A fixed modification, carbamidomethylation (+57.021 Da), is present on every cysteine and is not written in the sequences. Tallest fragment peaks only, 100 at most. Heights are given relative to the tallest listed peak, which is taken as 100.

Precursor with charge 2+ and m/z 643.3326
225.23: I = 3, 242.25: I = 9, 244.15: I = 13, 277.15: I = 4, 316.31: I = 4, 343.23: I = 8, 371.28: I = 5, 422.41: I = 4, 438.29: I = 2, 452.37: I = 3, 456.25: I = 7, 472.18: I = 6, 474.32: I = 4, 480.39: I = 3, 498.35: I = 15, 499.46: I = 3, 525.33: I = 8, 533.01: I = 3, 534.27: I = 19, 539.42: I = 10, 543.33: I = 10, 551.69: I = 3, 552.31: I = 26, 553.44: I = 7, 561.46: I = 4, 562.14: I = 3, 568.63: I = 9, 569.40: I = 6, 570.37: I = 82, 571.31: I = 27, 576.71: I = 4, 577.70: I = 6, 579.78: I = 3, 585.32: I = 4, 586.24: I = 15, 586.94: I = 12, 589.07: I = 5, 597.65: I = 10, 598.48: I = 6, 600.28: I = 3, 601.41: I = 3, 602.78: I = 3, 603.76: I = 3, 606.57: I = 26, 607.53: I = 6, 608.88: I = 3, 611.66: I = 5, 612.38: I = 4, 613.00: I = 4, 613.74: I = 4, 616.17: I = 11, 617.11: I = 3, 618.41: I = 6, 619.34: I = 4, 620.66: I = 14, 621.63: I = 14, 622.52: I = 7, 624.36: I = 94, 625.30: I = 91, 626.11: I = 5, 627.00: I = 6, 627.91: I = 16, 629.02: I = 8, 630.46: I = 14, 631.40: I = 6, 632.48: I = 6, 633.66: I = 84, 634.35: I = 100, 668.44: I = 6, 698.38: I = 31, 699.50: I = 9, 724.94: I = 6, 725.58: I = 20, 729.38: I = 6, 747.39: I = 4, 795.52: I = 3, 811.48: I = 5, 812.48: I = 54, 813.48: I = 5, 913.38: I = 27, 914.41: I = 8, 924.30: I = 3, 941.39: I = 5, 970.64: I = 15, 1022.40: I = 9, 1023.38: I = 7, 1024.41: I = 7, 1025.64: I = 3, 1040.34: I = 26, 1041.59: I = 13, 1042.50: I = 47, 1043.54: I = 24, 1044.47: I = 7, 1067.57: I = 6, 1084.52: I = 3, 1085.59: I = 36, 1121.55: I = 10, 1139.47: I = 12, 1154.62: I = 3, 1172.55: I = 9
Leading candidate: ISDGTSGESSLVK(+6)
Est. probability: 0.99
Mods: a heavy SILAC label on K13 | Calculated mass: 1284.6505 Da | Mass error: +0.1 ppm | Share of listed intensity explained: 27% | Bonds covered: 9 of 12 | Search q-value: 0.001 | Protein: Pro-apoptotic serine protease NMA111 (NMA111, P53920) | Residues: 16-28 | Neutral mass: 1284.651 Da
Interpreted peaks:
b_3	316.31
y_4	452.37
b_5-H2O	456.25
b_5	474.32
y_5	539.42
b_6-H2O or y_11 2+	543.33
y_12 2+	586.94
b_7-H2O	600.28
b_7	618.41
prec-H2O 2+	634.35
y_6	668.44
y_7	725.58
b_8-H2O	729.38
b_8	747.39
y_8-NH3	795.52
y_8	812.48
y_8 isotope	813.48
y_9	913.38
y_9 isotope	914.41
y_10	970.64
y_11-H2O	1067.57
y_11	1085.59
y_12-H2O	1154.62
y_12	1172.55

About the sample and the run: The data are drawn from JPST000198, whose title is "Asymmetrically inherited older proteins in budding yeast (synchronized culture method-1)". Species of origin: Saccharomyces cerevisiae. Sample details: material: daughter cells; treatment: alpha-factor synchronization; time: one cell cycle after G1 release; fraction: fraction 3. enzyme=trypsin. Mass spectrometer: LTQ Orbitrap. MS2 resolution: low (0.5 m/z tolerance).